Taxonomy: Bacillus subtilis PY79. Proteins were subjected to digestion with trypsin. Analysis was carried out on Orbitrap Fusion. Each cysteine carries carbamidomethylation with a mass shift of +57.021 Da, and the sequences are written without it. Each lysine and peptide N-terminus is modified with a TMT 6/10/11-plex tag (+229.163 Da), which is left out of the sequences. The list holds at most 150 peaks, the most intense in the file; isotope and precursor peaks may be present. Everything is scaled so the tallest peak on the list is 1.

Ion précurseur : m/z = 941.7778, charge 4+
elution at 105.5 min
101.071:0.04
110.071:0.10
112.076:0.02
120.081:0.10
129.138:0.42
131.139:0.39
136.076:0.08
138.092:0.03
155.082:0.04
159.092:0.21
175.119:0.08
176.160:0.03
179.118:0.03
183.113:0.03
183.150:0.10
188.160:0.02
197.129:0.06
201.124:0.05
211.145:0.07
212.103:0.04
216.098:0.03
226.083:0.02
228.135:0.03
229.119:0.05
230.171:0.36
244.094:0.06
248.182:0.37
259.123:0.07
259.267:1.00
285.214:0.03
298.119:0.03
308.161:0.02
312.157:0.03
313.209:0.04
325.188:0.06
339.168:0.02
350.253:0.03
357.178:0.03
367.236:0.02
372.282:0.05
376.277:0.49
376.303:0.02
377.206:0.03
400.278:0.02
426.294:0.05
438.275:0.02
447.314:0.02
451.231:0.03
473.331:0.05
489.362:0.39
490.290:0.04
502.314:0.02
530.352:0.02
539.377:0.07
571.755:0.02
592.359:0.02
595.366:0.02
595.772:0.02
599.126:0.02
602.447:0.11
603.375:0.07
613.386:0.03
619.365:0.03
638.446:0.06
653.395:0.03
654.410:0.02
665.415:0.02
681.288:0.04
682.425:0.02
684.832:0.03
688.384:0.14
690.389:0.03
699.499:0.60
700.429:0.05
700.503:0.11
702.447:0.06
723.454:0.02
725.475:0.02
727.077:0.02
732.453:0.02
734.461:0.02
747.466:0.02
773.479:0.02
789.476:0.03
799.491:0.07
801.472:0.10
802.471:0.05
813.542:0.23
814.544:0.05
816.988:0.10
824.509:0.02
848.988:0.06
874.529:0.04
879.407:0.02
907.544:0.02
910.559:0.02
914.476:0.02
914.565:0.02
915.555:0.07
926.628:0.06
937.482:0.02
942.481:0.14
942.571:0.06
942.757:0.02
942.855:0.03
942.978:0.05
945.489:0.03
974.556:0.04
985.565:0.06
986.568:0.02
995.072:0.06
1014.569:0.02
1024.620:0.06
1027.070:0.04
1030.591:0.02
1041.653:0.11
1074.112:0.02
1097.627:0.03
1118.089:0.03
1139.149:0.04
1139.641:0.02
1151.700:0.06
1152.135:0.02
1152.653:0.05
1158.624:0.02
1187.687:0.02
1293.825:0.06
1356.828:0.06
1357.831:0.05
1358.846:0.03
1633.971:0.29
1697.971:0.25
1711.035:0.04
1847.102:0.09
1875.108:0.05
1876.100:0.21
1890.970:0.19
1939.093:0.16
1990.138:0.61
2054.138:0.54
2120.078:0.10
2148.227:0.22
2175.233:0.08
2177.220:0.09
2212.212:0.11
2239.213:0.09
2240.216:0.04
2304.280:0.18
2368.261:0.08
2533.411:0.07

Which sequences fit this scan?
M(+15.99)IIVSGQLLRPQDIENWQIDQDLNPLLK [confident, 99%]

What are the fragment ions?
101.071 imm Q, 129.138 reporter ion, 131.139 reporter ion, 159.092 imm W, 230.171 intact tag, 325.188 internal LNP, 350.253 y4 2+, 357.178 internal QDI, 376.277 y1, 377.206 b1, 426.294 b2-CH4SO, 438.275 internal LNPL, 489.362 y2, 490.290 b2, 539.377 b3-CH4SO, 602.447 y3, 603.375 b3, 638.446 b4-CH4SO, 699.499 y4, 700.503 y4 isotope, 702.447 b4, 725.475 b5-CH4SO, 789.476 b5, 813.542 y5, 814.544 y5 isotope, 848.988 b13 2+, 910.559 b7-CH4SO, 926.628 y6, 974.556 b7, 1024.620 y7-NH3, 1027.070 b16 2+, 1041.653 y7, 1151.700 y8-H2O, 1356.828 b10, 1357.831 b10 isotope, 1358.846 b10 2nd isotope, 1939.093 b15, 2239.213 b17, 2240.216 b17 isotope